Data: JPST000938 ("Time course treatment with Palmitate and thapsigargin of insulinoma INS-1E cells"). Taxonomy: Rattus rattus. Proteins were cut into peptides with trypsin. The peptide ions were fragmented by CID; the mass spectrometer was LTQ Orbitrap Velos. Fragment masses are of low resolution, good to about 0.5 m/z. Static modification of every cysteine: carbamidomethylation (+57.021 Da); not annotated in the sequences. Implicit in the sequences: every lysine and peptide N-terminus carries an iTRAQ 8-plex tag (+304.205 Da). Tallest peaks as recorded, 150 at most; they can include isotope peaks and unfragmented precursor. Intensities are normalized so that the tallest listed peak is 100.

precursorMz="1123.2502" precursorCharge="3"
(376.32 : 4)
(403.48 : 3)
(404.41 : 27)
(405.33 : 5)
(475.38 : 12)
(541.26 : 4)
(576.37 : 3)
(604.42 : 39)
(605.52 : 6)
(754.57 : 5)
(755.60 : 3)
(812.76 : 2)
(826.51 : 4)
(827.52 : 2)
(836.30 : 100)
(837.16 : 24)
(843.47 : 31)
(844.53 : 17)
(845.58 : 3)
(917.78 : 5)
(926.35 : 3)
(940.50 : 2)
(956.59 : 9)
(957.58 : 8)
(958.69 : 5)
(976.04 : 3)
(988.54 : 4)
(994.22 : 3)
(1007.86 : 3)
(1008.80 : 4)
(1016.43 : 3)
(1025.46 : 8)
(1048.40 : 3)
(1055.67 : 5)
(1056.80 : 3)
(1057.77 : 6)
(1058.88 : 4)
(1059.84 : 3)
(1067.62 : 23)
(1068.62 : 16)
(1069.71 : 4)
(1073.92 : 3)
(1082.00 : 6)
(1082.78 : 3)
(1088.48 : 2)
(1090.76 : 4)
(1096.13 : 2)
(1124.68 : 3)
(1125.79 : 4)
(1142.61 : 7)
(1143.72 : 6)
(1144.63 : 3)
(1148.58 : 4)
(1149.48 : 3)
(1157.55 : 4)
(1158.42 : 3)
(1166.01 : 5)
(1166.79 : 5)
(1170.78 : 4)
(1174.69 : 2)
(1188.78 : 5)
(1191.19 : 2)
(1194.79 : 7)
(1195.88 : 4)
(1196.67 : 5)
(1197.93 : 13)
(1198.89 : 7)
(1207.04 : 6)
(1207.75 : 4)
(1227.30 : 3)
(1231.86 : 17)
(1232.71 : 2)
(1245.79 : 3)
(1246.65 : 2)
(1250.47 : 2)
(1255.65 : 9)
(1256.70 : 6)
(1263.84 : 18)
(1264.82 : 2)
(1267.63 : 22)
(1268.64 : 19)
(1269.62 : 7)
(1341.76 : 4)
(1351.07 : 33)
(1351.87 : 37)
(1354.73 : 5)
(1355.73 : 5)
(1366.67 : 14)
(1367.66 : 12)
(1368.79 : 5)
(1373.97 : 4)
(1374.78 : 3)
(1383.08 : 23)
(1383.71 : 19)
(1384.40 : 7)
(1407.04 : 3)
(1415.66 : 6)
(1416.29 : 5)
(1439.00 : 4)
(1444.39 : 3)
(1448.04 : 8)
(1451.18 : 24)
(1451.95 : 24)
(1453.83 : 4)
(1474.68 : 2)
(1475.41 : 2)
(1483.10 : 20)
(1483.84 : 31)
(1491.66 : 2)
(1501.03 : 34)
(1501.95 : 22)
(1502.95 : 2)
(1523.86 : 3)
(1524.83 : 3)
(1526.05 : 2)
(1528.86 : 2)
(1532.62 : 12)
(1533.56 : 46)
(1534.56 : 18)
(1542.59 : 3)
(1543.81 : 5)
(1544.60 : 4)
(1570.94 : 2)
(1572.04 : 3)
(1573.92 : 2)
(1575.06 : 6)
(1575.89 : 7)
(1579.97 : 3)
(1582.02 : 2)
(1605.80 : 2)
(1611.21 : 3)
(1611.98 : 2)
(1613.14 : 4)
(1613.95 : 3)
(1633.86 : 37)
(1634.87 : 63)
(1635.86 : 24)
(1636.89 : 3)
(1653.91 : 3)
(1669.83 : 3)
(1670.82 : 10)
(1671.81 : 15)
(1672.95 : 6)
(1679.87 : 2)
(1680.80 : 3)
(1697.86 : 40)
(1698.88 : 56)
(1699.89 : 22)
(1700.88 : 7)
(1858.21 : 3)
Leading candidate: VAEPSEASLGPRGDPM[Oxidation]VVLSVIPGAAEDQR - 99%
Molecular formula: C137[13C]7H239N40[15N]O49S
Share of listed intensity explained: 33%
Cleavages seen: 15 of 29
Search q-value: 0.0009
Neutral mass: 3366.729 Da
Labelled peaks: 376.32 a1; 404.41 b1; 405.33 b1 13C; 475.38 b2; 604.42 b3; 605.52 b3 13C; 836.30 b14++; 843.47 y8; 844.53 y8 13C; 956.59 y9; 988.54 b7; 1055.67 y10; 1056.80 y10 13C; 1142.61 y11; 1143.72 y11 13C; 1188.78 b9; 1197.93 b21-H2O++; 1245.79 b10; 1246.65 b10 13C; 1255.65 y12; 1256.70 y12 13C; 1354.73 y13; 1355.73 y13 13C; 1366.67 b25-H2O++; 1383.08 y27++; 1453.83 y14; 1483.10 y29++; 1533.56 b28++; 1670.82 b14; 1697.86 y16